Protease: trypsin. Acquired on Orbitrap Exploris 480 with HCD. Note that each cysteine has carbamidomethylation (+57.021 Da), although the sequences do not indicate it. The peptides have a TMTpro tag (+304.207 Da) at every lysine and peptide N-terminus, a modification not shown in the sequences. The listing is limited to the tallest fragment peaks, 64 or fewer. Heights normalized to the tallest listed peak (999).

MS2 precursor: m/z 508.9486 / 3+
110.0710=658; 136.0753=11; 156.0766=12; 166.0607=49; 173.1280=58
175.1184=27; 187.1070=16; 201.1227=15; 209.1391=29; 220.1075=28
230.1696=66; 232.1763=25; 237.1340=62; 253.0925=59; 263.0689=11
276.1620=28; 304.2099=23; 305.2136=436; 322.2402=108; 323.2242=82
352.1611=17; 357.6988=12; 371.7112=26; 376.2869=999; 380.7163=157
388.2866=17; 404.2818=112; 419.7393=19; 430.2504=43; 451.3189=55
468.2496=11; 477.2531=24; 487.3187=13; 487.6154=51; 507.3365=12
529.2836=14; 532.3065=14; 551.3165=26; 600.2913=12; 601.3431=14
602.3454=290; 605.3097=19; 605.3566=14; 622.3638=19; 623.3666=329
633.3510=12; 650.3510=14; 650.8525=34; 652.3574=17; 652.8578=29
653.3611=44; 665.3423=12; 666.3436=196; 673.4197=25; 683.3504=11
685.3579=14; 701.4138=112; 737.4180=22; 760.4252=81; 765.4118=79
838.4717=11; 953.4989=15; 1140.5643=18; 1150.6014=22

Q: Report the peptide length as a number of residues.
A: The peptide has 8 residues.

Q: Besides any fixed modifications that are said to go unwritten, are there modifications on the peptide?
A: Yes. Reportable: oxidation on M2.

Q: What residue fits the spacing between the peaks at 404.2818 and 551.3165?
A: The gap equals 147.0347 and corresponds to methionine (M) with oxidation, which has a residue mass of 147.0354.

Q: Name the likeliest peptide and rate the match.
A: VM(ox)DVHDGK
Posterior probability: 0.99
Other contenders: nothing close

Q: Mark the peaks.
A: {"imm H": 110.0710, "internal VH-28": 209.1391, "internal VH": 237.1340, "internal HD": 253.0925, "internal M(ox)D": 263.0689, "cleaved tag": 305.2136, "internal DVH": 352.1611, "y4-18(2+)": 371.7112, "a1": 376.2869, "y4(2+)": 380.7163, "b1": 404.2818, "y5(2+)": 430.2504, "y1": 451.3189, "b2-64": 487.3187, "prec-64(3+)": 487.6154, "b2": 551.3165, "b3-64": 602.3454, "y3-18": 605.3566, "y3": 623.3666, "b3": 666.3436, "b4-64": 701.4138, "a4": 737.4180, "y4": 760.4252, "b4": 765.4118, "b5-64": 838.4717, "b6-64": 953.4989}

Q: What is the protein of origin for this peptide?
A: Keratin, type I cytoskeletal 14 (KRT14, P02533), residues 452 to 459.

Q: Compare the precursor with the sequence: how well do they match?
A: The expected m/z is 508.9494, making the error -1.5 ppm.

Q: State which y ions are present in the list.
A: y1, y3, y4 and y5.

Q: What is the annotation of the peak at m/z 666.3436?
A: The ion b3 gives the peak at m/z 666.3436; it corresponds to the first 3 residues (VMD), charge 1+.